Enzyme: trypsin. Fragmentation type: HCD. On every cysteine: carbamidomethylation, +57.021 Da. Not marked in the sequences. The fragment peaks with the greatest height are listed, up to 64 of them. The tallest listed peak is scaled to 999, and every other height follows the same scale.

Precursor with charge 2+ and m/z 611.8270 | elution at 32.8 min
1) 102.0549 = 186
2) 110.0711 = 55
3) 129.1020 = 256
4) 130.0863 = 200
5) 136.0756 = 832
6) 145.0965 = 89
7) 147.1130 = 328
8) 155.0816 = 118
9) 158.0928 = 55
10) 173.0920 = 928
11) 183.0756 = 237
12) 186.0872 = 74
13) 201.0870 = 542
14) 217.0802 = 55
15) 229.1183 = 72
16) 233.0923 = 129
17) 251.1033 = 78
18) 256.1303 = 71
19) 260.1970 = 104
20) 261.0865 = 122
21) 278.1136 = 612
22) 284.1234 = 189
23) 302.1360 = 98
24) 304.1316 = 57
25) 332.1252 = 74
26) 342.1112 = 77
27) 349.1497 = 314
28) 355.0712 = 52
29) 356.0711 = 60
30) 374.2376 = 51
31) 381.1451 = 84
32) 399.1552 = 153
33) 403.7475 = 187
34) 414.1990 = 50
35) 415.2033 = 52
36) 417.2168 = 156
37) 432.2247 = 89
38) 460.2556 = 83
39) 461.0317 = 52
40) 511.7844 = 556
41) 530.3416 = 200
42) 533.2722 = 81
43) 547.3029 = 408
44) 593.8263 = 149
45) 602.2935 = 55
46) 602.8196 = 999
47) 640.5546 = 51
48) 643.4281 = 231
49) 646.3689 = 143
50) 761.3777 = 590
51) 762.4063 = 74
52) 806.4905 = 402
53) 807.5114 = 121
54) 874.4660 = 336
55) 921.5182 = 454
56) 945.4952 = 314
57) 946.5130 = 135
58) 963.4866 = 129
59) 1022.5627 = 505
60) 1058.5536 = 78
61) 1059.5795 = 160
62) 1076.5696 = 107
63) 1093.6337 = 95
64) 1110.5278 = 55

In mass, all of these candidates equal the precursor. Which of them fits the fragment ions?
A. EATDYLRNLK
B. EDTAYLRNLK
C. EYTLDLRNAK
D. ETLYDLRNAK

EATDYLRNLK, option A. Series b and y, matched ions: 13 for A, 8 for B, 2 for C and 2 for D.

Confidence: 99%
Annotated peaks:
102.0549 → a1
129.1020 → y1-H2O
130.0863 → y1-NH3
136.0756 → immonium Y
147.1130 → y1
173.0920 → a2
183.0756 → b2-H2O
201.0870 → b2
217.0802 → int TD
260.1970 → y2
284.1234 → b3-H2O
302.1360 → b3
374.2376 → y3
399.1552 → b4-H2O
403.7475 → y6++
511.7844 → y8++
530.3416 → y4
547.3029 → y9++
602.8196 → parent-H2O++
643.4281 → y5
806.4905 → y6
921.5182 → y7
1022.5627 → y8
1076.5696 → y9-NH3